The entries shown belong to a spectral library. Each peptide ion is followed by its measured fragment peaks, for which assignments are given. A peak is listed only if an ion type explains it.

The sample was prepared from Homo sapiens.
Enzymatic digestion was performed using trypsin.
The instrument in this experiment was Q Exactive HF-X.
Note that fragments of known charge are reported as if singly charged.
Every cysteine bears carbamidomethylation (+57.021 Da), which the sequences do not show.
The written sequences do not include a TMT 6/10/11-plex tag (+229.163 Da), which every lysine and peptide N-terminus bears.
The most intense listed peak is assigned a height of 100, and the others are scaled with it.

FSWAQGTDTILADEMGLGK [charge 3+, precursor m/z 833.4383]
```text
[1336.671] 10 (b10+)
[1318.663] 15 (b10-H2O+)
[1223.588] 72 (b9+)
[1205.579] 59 (b9-H2O+)
[1162.631] 11 (y9+)
[1122.541] 18 (b8+)
[1049.551] 14 (y8+)
[1007.515] 24 (b7+)
[978.512] 20 (y7+)
[906.469] 21 (b6+)
[863.485] 10 (y6+)
[849.445] 46 (b5+)
[734.443] 23 (y5+)
[721.387] 46 (b4+)
[650.350] 20 (b3+)
[603.403] 75 (y4+)
[546.381] 18 (y3+)
[464.271] 10 (b2+)
[433.297] 100 (y2+)
[377.238] 12 (b1+)
[376.276] 40 (y1+)
[300.155] 9 (internal-LAD)
[245.077] 8 (internal-DE)
[230.170] 61 (cleaved tag)
[217.082] 12 (internal-TD)
[120.081] 21 (immonium F)
[101.071] 11 (immonium Q)
```
How sure: 99%